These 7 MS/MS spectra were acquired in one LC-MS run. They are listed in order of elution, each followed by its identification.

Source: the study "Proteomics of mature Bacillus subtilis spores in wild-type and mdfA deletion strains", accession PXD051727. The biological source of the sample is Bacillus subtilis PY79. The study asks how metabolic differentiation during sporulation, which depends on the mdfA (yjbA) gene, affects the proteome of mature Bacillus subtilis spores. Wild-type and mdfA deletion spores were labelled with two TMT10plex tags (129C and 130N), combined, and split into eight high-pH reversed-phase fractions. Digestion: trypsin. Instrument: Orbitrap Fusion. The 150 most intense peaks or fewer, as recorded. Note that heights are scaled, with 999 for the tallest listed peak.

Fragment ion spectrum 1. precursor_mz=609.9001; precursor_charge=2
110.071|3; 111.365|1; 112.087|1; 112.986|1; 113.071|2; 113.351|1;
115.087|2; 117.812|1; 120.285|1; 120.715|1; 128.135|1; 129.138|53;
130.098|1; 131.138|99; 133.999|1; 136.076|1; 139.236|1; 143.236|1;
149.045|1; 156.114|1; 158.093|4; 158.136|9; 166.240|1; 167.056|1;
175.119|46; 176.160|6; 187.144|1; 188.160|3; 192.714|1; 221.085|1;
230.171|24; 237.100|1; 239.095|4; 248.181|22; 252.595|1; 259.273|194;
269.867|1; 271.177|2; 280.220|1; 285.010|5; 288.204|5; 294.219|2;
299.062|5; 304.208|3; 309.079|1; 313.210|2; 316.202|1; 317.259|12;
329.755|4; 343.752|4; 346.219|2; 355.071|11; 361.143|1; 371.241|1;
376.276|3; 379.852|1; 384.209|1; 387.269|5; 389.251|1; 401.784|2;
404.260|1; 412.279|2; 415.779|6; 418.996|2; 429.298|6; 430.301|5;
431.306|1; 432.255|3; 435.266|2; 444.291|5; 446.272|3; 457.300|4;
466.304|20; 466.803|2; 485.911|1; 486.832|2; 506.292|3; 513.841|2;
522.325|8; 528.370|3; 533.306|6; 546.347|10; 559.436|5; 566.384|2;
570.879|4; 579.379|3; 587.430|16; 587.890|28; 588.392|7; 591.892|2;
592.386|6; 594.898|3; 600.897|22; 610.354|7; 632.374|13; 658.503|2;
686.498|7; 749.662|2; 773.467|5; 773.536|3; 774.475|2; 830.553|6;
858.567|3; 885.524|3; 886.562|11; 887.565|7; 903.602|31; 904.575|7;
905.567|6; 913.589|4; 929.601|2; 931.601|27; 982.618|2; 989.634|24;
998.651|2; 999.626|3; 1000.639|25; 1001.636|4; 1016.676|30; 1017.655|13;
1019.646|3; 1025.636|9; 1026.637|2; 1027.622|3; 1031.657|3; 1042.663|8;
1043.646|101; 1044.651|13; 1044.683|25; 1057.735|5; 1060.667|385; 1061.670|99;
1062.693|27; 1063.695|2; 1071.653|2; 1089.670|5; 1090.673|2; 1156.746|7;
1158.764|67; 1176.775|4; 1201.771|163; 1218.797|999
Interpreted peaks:
175.119: y1
288.204: y2
389.251: y3
446.272: y4
533.306: y5
632.374: y6
587.430: b1
686.498: b2
773.536: b3
830.553: b4
415.779: b4 2+
931.601: b5
466.304: b5 2+
1044.683: b6
158.093: y1-NH3
271.177: y2-NH3
371.241: y3-H2O
913.589: b5-H2O
457.300: b5-H2O 2+
513.841: b6-H2O 2+
559.436: a1
658.503: a2
903.602: a5
600.897: precursor-H2O 2+
1218.797: precursor
112.087: imm. R-NH3
230.171: whole tag
128.135: reporter
129.138: reporter
131.138: reporter
466.803: b5 2+ isotope
Peptide: (+229.16)-K(+229.16)VSGTLR
Confidence in the match: 85%
Chemical formula: C48[13C]8H101N13[15N]2O14; Bond coverage: 6 of 6

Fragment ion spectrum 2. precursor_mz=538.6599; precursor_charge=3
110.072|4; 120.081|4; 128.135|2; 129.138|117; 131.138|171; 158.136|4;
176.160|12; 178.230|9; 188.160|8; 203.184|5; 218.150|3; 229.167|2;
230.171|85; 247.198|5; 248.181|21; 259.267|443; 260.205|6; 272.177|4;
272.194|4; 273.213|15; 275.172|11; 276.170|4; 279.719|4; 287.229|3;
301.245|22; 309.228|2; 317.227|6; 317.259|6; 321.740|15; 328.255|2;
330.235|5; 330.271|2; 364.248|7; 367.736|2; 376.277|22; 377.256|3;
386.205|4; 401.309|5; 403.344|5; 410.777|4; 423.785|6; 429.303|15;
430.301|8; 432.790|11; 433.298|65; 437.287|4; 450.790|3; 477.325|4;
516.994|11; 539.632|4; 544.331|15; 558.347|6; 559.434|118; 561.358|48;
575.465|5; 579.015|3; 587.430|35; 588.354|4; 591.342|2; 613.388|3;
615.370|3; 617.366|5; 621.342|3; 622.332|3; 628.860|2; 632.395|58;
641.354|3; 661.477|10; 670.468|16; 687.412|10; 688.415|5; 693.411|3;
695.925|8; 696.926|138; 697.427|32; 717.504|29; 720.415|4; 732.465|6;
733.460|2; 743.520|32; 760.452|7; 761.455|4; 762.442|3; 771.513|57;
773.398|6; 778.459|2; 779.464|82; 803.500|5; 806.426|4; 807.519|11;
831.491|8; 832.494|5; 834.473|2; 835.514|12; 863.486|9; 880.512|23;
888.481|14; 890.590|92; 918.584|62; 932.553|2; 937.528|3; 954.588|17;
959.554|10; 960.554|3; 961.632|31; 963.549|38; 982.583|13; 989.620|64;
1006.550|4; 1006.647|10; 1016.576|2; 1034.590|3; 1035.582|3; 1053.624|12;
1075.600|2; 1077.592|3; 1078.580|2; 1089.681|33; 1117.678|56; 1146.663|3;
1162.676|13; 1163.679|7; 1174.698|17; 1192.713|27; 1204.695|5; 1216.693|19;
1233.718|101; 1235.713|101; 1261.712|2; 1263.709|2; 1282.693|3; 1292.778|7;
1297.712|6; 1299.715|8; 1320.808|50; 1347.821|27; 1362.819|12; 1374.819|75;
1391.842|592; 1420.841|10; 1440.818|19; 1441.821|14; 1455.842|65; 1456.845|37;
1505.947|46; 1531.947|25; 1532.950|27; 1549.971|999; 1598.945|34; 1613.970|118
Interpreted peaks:
376.277: y1
433.298: y2
561.358: y3
632.395: y4
779.464: y5
880.512: y6
587.430: b1
367.736: b2 2+
835.514: b3
982.583: b4
1053.624: b5
591.342: b6 2+
544.331: y3-NH3
615.370: y4-NH3
762.442: y5-NH3
863.486: y6-NH3
963.549: y7-CH4SO
670.468: b2-CH4SO
771.513: b3-CH4SO
918.584: b4-CH4SO
989.620: b5-CH4SO
1117.678: b6-CH4SO
1174.698: b7-CH4SO
559.434: a1
807.519: a3
954.588: a4
1613.970: precursor
120.081: imm. F
230.171: whole tag
128.135: reporter
129.138: reporter
131.138: reporter
Peptide: (+229.16)-K(+229.16)M(+15.99)TFAQGK(+229.16)
Confidence in the match: 90%
Chemical formula: C64[13C]12H127N14[15N]3O18S; Bond coverage: 7 of 7

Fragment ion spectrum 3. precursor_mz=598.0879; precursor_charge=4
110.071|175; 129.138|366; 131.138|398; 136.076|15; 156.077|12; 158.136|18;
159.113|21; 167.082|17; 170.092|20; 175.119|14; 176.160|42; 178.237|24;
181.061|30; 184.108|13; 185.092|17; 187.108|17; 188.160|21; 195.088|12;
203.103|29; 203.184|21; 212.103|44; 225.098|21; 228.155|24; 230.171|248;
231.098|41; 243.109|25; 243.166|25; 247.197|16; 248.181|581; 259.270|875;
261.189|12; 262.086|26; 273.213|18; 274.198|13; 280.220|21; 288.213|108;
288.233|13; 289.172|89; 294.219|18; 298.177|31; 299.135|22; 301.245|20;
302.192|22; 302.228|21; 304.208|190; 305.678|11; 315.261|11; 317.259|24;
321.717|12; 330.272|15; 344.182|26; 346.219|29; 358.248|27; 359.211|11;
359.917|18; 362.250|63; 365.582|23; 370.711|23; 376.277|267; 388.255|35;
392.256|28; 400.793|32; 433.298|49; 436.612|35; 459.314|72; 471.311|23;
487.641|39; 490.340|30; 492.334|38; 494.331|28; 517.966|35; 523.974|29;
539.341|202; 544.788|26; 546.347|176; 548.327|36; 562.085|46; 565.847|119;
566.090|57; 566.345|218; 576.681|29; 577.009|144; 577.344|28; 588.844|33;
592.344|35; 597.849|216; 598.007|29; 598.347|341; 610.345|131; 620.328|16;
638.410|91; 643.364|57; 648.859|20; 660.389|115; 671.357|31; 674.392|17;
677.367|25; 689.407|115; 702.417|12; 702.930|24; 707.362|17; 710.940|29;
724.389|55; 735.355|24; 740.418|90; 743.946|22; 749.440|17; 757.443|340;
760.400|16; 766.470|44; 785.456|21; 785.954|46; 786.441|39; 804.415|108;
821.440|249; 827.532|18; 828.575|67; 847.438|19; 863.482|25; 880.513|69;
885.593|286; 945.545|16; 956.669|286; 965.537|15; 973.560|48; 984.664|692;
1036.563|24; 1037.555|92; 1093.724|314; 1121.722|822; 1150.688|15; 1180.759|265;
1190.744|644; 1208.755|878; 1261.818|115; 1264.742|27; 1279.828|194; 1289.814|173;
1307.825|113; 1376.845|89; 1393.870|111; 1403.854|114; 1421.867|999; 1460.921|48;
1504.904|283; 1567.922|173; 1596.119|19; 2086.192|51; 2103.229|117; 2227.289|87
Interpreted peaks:
376.277: y1
610.345: y3
305.678: y3 2+
724.389: y4
821.440: y5
294.219: b1 2+
358.248: b2 2+
828.575: b3
885.593: b4
984.664: b5
1121.722: b6
1208.755: b7
1307.825: b8
436.612: b8 3+
1421.867: b9
459.314: y2-CH4SO
546.347: y3-CH4SO
660.389: y4-CH4SO
707.362: y4-NH3
757.443: y5-CH4SO
804.415: y5-NH3
1190.744: b7-H2O
1289.814: b8-H2O
1403.854: b9-H2O
702.930: b9-NH3 2+
1504.904: b10-CH4SO
956.669: a5
1093.724: a6
1180.759: a7
1279.828: a8
1393.870: a9
159.113: int. SV-CO
184.108: int. PN-CO
187.108: int. SV
212.103: int. PN
225.098: int. HS
262.086: int. NM(+15.99)
299.135: int. PNS
110.071: imm. H
230.171: whole tag
129.138: reporter
131.138: reporter
Peptide: (+229.16)-K(+229.16)QIGVHSVNM(+15.99)PNSM(+15.99)K(+229.16)
Confidence in the match: 99%
Chemical formula: C94[13C]12H180N25[15N]3O29S2; Bond coverage: 13 of 14

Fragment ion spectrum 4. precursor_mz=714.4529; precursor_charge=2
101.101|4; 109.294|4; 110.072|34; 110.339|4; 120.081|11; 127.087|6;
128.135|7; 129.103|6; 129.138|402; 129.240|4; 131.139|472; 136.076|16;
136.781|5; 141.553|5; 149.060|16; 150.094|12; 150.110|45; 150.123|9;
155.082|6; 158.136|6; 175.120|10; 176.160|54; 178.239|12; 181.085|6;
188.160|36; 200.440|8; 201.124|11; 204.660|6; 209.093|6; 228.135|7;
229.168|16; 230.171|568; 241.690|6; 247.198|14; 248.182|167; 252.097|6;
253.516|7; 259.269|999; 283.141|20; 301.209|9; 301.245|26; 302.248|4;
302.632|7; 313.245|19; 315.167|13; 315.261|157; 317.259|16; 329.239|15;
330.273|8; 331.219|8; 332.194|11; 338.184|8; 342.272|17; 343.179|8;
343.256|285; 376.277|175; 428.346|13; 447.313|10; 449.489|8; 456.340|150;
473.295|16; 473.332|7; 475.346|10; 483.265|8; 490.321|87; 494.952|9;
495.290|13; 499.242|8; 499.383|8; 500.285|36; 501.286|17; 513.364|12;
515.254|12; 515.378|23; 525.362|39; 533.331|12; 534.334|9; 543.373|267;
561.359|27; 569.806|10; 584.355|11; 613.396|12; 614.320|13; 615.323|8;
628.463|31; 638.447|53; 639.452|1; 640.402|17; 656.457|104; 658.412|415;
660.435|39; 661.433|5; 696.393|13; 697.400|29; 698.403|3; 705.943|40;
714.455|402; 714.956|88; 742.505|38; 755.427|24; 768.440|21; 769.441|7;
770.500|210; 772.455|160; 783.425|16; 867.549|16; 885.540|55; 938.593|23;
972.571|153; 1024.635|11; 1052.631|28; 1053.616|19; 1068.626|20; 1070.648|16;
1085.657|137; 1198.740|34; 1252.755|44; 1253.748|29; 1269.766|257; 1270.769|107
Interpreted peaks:
376.277: y1
490.321: y2
561.359: y3
658.412: y4
772.455: y5
885.540: y6
972.571: y7
1085.657: y8
343.256: b1
456.340: b2
543.373: b3
656.457: b4
770.500: b5
867.549: b6
938.593: b7
1052.631: b8
473.295: y2-NH3
640.402: y4-H2O
755.427: y5-NH3
1068.626: y8-NH3
525.362: b3-H2O
638.447: b4-H2O
315.261: a1
428.346: a2
515.378: a3
628.463: a4
742.505: a5
1024.635: a8
705.943: precursor-NH3 2+
714.455: precursor 2+
201.124: int. IS
228.135: int. IN
283.141: int. NPA
315.167: int. SIN
230.171: whole tag
128.135: reporter
129.138: reporter
131.139: reporter
639.452: b4-H2O isotope
714.956: precursor 2+ isotope
Peptide: (+229.16)-IISINPANK(+229.16)
Confidence in the match: 99%
Chemical formula: C59[13C]8H116N14[15N]2O17; Bond coverage: 8 of 8

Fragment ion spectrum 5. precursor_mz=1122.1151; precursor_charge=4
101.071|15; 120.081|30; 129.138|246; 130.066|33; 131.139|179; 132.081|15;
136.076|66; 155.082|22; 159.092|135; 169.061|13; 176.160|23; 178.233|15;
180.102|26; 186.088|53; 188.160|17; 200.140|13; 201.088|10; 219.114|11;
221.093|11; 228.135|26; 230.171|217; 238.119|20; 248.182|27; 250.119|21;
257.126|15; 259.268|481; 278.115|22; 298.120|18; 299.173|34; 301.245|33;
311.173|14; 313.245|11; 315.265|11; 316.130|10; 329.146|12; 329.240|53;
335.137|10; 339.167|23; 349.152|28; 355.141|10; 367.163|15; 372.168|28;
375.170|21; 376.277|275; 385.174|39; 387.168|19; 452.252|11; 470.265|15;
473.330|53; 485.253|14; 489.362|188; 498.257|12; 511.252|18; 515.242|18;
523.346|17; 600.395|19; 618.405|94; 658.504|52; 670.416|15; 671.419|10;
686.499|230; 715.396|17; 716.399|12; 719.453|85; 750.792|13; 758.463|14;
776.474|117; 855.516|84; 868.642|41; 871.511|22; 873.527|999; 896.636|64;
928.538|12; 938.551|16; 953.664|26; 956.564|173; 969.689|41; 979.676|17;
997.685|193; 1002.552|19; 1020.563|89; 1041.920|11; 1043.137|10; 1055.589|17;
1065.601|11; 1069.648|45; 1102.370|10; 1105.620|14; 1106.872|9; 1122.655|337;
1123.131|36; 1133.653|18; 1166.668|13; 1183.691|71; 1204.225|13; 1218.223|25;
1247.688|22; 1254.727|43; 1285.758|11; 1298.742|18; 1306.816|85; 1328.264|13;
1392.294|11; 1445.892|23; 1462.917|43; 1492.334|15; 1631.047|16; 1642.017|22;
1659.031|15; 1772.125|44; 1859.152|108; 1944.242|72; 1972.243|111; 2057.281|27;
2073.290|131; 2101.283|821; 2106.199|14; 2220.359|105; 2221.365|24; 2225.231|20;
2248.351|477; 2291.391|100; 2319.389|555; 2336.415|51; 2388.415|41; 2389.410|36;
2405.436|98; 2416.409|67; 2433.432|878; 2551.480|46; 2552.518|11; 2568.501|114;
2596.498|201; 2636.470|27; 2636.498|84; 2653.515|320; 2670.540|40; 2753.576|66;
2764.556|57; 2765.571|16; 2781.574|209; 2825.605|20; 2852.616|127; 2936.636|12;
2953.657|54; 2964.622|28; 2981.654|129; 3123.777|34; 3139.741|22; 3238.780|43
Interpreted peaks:
376.277: y1
489.362: y2
618.405: y3
719.453: y4
776.474: y5
873.527: y6
1020.563: y7
1133.653: y8
1247.688: y9
329.240: b1
686.499: b2
896.636: b4
997.685: b5
1306.816: b8
1462.917: b9
1659.031: b11
1772.125: b12
1859.152: b13
1972.243: b14
2101.283: b15
2248.351: b16
2319.389: b17
2433.432: b18
2596.498: b19
1298.742: b19 2+
2653.515: b20
2781.574: b21
2852.616: b22
2981.654: b23
3238.780: b25
600.395: y3-H2O
758.463: y5-H2O
855.516: y6-H2O
956.564: y7-CH4SO
1002.552: y7-H2O
1069.648: y8-CH4SO
1183.691: y9-CH4SO
1254.727: y10-CH4SO
979.676: b5-H2O
1445.892: b9-NH3
1642.017: b11-NH3
2416.409: b18-NH3
2636.498: b20-NH3
2764.556: b21-NH3
2964.622: b23-NH3
301.245: a1
658.504: a2
868.642: a4
969.689: a5
1631.047: a11
1944.242: a14
2073.290: a15
2220.359: a16
2291.391: a17
2405.436: a18
2568.501: a19
2753.576: a21
2953.657: a23
155.082: int. PG
186.088: int. AN
200.140: int. NL-CO
201.088: int. AE
219.114: int. FA
221.093: int. YG
228.135: int. NL
250.119: int. NY-CO
257.126: int. GQA
278.115: int. NY
298.120: int. EW-H2O
299.173: int. ANL
316.130: int. EW
329.146: int. QAE
335.137: int. NYG
349.152: int. ANY
372.168: int. WAN
375.170: int. NLM(+15.99)
385.174: int. PGTE
387.168: int. AEW
485.253: int. WANL
498.257: int. PGTEI
101.071: imm. Q
120.081: imm. F
136.076: imm. Y
159.092: imm. W
230.171: whole tag
129.138: reporter
131.139: reporter
2221.365: a16 isotope
2765.571: b21-NH3 isotope
Peptide: (+229.16)-VK(+229.16)PLTPPDRPVLSIEFANYGQAEWANLM(+15.99)PGTEIK(+229.16)
Confidence in the match: 99%
Chemical formula: C197[13C]12H329N46[15N]3O57S; Bond coverage: 28 of 33

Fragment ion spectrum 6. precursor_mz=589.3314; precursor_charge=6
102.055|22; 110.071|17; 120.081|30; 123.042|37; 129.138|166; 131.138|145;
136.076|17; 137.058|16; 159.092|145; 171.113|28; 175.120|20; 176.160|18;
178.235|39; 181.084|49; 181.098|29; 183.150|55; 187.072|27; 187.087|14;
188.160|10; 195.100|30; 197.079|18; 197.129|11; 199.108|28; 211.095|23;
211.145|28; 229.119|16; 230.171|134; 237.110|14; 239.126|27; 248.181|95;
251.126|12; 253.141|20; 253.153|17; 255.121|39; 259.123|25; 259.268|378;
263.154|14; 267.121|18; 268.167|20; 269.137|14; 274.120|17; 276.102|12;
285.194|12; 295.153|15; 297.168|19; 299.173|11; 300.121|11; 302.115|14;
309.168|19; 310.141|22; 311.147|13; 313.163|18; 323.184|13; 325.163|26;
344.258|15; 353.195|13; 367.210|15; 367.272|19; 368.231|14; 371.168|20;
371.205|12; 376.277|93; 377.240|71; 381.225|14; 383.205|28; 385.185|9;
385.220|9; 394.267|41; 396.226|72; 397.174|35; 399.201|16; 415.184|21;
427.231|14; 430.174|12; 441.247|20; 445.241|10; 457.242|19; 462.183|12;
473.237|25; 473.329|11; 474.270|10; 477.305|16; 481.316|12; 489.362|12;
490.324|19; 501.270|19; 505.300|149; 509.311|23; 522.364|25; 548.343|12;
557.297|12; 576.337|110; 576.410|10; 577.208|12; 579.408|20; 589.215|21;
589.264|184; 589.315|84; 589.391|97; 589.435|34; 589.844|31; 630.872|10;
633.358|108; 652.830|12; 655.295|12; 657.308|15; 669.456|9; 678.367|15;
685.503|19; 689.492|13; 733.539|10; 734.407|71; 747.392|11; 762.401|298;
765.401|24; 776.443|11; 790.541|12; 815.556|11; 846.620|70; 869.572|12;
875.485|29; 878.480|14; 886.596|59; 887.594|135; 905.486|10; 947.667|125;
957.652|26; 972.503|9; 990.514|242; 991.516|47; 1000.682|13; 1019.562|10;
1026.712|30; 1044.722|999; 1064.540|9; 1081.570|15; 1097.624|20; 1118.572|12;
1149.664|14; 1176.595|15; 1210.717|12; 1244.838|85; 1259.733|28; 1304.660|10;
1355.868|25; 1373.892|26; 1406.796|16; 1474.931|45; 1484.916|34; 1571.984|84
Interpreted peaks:
376.277: y1
733.539: y2
367.272: y2 2+
846.620: y3
947.667: y4
1044.722: y5
579.408: y6 2+
1244.838: y7
1373.892: y8
1474.931: y9
1571.984: y10
377.240: b1
505.300: b2
576.337: b3
633.358: b4
762.401: b5
875.485: b6
990.514: b7
1176.595: b8
1304.660: b10
1026.712: y5-H2O
1355.868: y8-H2O
972.503: b7-H2O
477.305: a2
548.343: a3
734.407: a5
171.113: int. LG
181.098: int. PT-H2O
183.150: int. PL-CO
187.072: int. GE
199.108: int. PT
211.145: int. PL
229.119: int. LD
268.167: int. PLG
274.120: int. DW-CO
276.102: int. AGM(+15.99)
299.173: int. LGQ
302.115: int. DW
396.226: int. PLGQ
415.184: int. GELD
430.174: int. DWAG
462.183: int. WAGM(+15.99)
509.311: int. PLGQL
669.456: int. PTLK(+229.16)
102.055: imm. E
120.081: imm. F
159.092: imm. W
230.171: whole tag
129.138: reporter
131.138: reporter
991.516: b7 isotope
Peptide: (+229.16)-FQAGELDWAGM(+15.99)PLGQLPTESLPTLK(+229.16)K(+229.16)
Confidence in the match: 99%
Chemical formula: C153[13C]12H263N34[15N]3O45S; Bond coverage: 19 of 25

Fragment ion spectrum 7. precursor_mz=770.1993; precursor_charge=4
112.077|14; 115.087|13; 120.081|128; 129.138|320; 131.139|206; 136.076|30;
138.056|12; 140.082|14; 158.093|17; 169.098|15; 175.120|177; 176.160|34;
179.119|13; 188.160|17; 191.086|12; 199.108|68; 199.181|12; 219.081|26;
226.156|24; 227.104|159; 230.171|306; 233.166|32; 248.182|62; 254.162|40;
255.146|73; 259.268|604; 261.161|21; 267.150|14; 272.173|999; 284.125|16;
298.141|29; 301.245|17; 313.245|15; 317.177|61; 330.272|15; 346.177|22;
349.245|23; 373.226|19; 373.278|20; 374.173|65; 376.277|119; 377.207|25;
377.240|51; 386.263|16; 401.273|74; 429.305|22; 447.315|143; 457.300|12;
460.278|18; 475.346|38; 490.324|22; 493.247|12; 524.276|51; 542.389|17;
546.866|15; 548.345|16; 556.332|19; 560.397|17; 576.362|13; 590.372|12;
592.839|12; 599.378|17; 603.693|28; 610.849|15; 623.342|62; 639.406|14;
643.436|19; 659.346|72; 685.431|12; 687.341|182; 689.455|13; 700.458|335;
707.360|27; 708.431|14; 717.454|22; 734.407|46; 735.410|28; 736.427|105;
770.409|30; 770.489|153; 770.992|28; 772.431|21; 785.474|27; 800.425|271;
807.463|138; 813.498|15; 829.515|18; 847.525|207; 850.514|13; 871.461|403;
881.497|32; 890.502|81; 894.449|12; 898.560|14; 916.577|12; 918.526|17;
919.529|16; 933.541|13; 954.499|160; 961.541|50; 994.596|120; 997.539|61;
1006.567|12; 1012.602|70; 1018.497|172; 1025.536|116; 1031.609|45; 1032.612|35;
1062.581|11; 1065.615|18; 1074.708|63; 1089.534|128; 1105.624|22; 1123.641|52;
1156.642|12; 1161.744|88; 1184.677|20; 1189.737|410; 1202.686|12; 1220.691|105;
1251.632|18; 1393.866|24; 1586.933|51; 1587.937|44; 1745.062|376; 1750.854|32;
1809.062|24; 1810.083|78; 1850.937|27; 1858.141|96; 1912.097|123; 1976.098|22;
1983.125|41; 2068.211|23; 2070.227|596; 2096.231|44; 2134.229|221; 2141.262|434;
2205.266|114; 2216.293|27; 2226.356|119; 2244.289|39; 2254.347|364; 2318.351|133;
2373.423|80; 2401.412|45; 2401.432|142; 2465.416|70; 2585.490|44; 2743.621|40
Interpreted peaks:
175.120: y1
272.173: y2
1156.642: y10
377.240: b1
490.324: b2
717.454: b5
1074.708: b6
1189.737: b7
847.525: b9 2+
1809.062: b10
603.693: b10 3+
2134.229: b13
2205.266: b14
2318.351: b15
2465.416: b16
158.093: y1-NH3
254.162: y2-H2O
255.146: y2-NH3
1745.062: b10-CH4SO
1858.141: b11-CH4SO
2070.227: b13-CH4SO
2141.262: b14-CH4SO
2254.347: b15-CH4SO
2401.412: b16-CH4SO
349.245: a1
689.455: a5
1161.744: a7
284.125: int. PDA
120.081: imm. F
230.171: whole tag
129.138: reporter
131.139: reporter
Peptide: (+229.16)-FLGGIK(+229.16)DM(+15.99)K(+229.16)DLPDALFIIDPR
Confidence in the match: 99%
Chemical formula: C134[13C]12H236N29[15N]3O37S; Bond coverage: 14 of 20